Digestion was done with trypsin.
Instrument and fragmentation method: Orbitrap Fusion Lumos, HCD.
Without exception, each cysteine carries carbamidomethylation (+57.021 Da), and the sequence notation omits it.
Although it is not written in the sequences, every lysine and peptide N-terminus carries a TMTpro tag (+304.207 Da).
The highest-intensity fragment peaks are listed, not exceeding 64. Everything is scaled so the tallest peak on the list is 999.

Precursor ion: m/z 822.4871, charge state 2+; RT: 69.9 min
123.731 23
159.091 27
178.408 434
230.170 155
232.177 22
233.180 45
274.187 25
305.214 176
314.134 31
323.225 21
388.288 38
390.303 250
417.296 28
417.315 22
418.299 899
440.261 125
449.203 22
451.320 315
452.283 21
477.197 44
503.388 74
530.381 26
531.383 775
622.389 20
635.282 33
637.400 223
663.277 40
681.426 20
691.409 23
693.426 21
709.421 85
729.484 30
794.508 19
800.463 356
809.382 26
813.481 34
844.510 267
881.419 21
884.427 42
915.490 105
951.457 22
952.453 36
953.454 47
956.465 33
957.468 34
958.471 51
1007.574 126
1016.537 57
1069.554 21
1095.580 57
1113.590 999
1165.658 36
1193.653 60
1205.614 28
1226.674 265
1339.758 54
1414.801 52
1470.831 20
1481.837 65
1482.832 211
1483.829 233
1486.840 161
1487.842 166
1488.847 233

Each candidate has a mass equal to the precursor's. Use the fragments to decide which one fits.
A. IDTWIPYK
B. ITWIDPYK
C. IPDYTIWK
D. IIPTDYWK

D; IIPTDYWK. Matched b and y ions stand at 4 for A, 4 for B, 6 for C and 13 for D.

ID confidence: 99%
Assigned peaks: y1 (451.32); y2 (637.40); y3 (800.46); y4 (915.49); y5 (1016.54); y6 (1113.59); y7 (1226.67); b1 (418.30); b2 (531.38); b4 (729.48); b5 (844.51); b6 (1007.57); b7 (1193.65); y6-H2O (1095.58); a1 (390.30); a2 (503.39); a7 (1165.66); precursor-H2O^2 (813.48); internal PTD (314.13); internal PTDY (477.20); internal PTDYW (663.28); imm. W (159.09); whole tag (305.21)